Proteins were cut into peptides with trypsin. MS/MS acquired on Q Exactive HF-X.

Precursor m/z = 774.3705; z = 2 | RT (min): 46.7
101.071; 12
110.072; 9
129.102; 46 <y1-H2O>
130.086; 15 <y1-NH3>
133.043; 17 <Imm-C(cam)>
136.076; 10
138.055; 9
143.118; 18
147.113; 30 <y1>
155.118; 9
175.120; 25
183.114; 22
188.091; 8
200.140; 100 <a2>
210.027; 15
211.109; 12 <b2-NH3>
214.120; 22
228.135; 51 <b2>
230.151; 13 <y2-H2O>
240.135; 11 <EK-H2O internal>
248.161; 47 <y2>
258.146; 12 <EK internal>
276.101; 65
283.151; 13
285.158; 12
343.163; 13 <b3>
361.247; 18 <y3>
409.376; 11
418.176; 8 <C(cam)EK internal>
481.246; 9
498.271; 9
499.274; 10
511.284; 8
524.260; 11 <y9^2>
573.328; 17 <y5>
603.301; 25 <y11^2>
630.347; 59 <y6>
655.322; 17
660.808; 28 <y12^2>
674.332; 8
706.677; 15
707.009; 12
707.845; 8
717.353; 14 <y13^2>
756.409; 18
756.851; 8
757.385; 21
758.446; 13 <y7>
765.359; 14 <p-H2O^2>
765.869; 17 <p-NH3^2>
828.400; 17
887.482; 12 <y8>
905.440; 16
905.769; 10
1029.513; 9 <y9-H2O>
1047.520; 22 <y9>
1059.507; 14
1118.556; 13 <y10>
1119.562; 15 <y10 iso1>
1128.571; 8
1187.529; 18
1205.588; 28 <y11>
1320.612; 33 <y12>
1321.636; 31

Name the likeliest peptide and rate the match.
NLDSAC(cam)EKGPDITK, near certain

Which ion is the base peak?
The annotation at m/z 200.140 is a2, which stands for the first 2 residues (NL), charge 1+, minus CO.